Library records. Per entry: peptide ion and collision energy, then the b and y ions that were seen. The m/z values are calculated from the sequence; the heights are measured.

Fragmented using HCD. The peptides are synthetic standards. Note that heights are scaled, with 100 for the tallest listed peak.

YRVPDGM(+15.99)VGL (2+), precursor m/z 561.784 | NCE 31
132.102 18 y1+
189.123 32 y2+
288.192 11 y3+
320.172 8 b2+
344.674 5 b6++
418.192 33 b7++
419.240 10 b3+
467.726 4 b8++
480.253 2 y9++
496.237 5 b9++
631.320 14 b5+
688.341 40 b6+
704.328 4 y7+
835.377 100 b7+
934.445 21 b8+
991.467 21 b9+

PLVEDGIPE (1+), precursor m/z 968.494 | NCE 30
211.144 74 b2+
245.113 41 y2+
310.213 65 b3+
439.255 63 b4+
554.282 49 b5+
611.304 100 b6+
724.388 42 b7+
821.440 9 b8+

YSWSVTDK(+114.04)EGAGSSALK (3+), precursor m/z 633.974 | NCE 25
147.113 13 y1+
251.103 34 b2+
260.197 5 y2+
331.234 4 y3+
418.266 6 y4+
437.182 3 b3+
505.298 5 y5+
524.214 6 b4+
531.283 14 y10++
562.320 36 y6+
588.796 13 y11++
605.772 3 b9++
623.282 3 b5+
639.320 61 y12++
688.854 36 y13++
690.378 72 y8+
732.370 73 y14++
819.421 29 y9+
825.410 100 y15++
868.926 66 y16++
877.405 2 b16++
1061.559 7 y10+
1176.585 9 y11+
1277.633 12 y12+
1376.702 2 y13+

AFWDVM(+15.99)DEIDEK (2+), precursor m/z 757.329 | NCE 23
147.113 6 y1+
219.113 20 b2+
276.155 12 y2+
391.182 20 y3+
405.192 11 b3+
504.266 8 y4+
520.219 13 b4+
619.287 11 b5+
633.309 6 y5+
648.277 100 y10++
721.811 8 y11++
748.336 34 y6+
766.323 6 b6+
895.371 34 y7+
994.440 22 y8+
1010.392 3 b8+
1109.467 52 y9+
1123.476 4 b9+
1295.546 34 y10+
1367.546 3 b11+